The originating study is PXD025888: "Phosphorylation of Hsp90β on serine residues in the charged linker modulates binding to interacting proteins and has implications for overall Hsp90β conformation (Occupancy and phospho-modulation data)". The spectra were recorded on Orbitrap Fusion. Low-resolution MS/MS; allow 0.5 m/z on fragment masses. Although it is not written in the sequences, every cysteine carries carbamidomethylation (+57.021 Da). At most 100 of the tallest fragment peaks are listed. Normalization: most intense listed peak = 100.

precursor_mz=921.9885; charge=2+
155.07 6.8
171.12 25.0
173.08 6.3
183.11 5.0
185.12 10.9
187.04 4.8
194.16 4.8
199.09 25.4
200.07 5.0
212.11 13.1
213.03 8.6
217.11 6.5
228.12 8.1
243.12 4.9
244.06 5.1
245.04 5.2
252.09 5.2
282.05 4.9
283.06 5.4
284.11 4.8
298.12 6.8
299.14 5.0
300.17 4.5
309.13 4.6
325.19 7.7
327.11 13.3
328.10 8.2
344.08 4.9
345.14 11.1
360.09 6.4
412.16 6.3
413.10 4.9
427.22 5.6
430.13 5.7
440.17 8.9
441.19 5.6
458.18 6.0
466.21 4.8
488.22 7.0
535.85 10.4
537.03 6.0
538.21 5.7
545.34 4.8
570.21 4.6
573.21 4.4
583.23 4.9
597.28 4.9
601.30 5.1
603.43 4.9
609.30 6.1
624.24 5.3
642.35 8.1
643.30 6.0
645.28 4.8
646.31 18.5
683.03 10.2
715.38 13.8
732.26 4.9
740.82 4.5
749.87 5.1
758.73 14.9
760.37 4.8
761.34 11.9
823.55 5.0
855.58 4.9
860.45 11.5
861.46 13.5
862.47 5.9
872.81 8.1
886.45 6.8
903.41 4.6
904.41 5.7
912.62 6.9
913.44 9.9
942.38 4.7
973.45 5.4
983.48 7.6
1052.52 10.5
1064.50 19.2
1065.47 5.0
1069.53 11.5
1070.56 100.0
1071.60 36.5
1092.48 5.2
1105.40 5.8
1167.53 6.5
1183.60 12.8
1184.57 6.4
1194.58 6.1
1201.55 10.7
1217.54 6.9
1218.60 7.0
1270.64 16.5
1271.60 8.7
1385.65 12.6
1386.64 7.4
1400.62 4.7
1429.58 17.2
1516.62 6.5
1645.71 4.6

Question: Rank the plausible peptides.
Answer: {"ETNLDSLPLVDTHSK[Label:13C(6)15N(2)]R[Label:13C(6)15N(4)]": "firm, 99%"}

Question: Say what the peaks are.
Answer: 185.12 (y1), 327.11 (b3-18), 345.14 (b3), 430.13 (a4), 440.17 (b4-18), 458.18 (b4), 535.85 (y9^2), 545.34 (y4), 573.21 (b5), 642.35 (b6-18), 646.31 (y5), 749.87 (y13^2), 761.34 (y6), 860.45 (y7), 973.45 (y8), 983.48 (b9), 1052.52 (y9-18), 1064.50 (b10-18), 1070.56 (y9), 1071.60 (y9+i), 1183.60 (y10), 1184.57 (y10+i), 1270.64 (y11), 1271.60 (y11+i), 1385.65 (y12), 1386.64 (y12+i)

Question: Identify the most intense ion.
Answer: Identity of m/z 1070.56: y9 - the last 9 residues (PLVDTHSKR), charge 1+.

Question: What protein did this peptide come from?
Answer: Vimentin (VIM, P08670), residues 425 to 440.

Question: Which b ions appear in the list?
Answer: b3, b4, b5 and b9.

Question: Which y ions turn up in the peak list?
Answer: y1, y4, y5, y6, y7, y8, y9, y10, y11, y12 and y13.